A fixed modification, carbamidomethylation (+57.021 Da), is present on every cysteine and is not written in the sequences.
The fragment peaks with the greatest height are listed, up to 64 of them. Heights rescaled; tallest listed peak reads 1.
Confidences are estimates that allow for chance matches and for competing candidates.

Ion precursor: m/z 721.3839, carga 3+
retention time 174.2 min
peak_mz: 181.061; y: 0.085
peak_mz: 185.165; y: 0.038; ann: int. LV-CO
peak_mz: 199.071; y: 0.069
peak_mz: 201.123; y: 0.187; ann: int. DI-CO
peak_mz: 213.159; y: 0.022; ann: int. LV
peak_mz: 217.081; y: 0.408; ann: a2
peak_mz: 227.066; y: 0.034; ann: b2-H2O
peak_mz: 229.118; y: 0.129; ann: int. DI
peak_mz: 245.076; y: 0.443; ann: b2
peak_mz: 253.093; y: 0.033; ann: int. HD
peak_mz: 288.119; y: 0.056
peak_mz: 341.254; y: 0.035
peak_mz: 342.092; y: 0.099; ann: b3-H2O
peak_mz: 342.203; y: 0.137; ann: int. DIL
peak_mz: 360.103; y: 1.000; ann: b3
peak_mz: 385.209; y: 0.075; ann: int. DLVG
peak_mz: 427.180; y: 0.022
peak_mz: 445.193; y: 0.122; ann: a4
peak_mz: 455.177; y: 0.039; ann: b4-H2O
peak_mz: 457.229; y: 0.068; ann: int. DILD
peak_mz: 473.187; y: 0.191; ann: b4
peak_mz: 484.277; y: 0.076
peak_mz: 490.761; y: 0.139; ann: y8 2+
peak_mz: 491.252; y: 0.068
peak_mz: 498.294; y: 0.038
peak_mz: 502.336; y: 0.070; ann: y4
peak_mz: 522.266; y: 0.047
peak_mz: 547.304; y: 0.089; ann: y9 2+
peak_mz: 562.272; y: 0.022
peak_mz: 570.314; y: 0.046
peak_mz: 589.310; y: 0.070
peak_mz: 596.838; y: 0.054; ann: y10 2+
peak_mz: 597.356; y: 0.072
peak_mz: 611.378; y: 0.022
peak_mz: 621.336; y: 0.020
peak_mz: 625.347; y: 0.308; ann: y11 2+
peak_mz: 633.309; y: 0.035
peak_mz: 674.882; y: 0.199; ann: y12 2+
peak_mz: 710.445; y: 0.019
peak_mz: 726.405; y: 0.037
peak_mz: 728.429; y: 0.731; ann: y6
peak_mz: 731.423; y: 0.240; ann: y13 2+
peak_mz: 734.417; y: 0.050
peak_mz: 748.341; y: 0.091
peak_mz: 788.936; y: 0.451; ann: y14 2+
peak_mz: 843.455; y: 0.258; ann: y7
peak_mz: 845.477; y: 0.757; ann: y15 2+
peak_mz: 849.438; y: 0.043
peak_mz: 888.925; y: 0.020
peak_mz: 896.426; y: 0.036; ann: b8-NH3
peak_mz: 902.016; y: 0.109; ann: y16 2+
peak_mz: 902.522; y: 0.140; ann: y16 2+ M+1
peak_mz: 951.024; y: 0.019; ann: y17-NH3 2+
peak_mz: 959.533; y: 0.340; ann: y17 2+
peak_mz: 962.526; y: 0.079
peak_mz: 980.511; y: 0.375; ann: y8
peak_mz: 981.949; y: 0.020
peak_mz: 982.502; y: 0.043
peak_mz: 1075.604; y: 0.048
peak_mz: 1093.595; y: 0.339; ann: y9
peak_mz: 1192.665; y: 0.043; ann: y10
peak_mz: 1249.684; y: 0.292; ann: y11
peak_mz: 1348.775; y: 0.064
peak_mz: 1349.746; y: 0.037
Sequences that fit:
  DQ[Deamidated]DILDLVGVLHDPETLLR (prob. 99%)
PTMs: deamidation on Q2; Calculated monoisotopic mass: 2161.1267 Da; Share of listed intensity explained: 86%; Cleavages seen: 13 of 18; Protein: Porphobilinogen deaminase (HMBS, P08397); Location: 228-246; Taxon: Homo sapiens; Neutral mass: 2161.130 Da

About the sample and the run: The specimen is from Homo sapiens. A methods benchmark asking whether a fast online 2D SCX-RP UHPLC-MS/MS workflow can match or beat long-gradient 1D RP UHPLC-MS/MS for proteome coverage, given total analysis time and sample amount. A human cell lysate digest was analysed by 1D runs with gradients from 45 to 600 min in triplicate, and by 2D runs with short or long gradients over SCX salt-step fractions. The sample: run type: fraction series; material: cell lysate tryptic digest; method: 2D SCX-RP UHPLC-MS/MS, long gradients; fraction: SCX 20 mM salt step. Proteolysis was carried out with trypsin. Acquired with HCD fragmentation.